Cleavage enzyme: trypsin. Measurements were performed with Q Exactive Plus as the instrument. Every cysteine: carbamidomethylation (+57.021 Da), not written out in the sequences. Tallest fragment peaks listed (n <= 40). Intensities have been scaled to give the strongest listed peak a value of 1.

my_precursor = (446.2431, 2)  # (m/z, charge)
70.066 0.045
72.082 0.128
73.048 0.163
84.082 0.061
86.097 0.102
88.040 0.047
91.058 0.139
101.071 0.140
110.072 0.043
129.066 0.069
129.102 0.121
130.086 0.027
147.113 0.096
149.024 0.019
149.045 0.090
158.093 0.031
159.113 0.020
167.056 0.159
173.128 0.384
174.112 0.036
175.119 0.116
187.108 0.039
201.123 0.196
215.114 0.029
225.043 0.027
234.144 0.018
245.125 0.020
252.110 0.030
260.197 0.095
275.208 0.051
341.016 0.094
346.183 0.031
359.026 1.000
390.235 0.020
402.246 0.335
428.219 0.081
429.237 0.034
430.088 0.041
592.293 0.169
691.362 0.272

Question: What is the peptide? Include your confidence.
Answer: SLVSDDKK
Est. probability: 0.99
Close rivals: none close

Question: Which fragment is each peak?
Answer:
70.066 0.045 unknown
72.082 0.128 imm V
73.048 0.163 unknown
84.082 0.061 imm K-NH3
86.097 0.102 imm L/I
88.040 0.047 imm D
91.058 0.139 unknown
101.071 0.140 unknown
110.072 0.043 unknown
129.066 0.069 unknown
129.102 0.121 y1-H2O
130.086 0.027 y1-NH3
147.113 0.096 y1
149.024 0.019 unknown
149.045 0.090 unknown
158.093 0.031 unknown
159.113 0.020 unknown
167.056 0.159 unknown
173.128 0.384 a2
174.112 0.036 unknown
175.119 0.116 unknown
187.108 0.039 unknown
201.123 0.196 b2
215.114 0.029 unknown
225.043 0.027 unknown
234.144 0.018 unknown
245.125 0.020 unknown
252.110 0.030 unknown
260.197 0.095 unknown
275.208 0.051 y2
341.016 0.094 unknown
346.183 0.031 y6++
359.026 1.000 unknown
390.235 0.020 y3
402.246 0.335 unknown
428.219 0.081 unknown
429.237 0.034 unknown
430.088 0.041 unknown
592.293 0.169 y5
691.362 0.272 y6

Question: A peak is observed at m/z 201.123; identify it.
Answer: Peak m/z 201.123 -> b2: the first 2 residues (SL), charge 1+.

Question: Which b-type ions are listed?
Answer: b2.

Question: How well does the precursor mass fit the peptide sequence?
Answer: Error in ppm: +0.8 (calculated m/z 446.2427).

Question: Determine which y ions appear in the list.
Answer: y1, y2, y3, y5 and y6.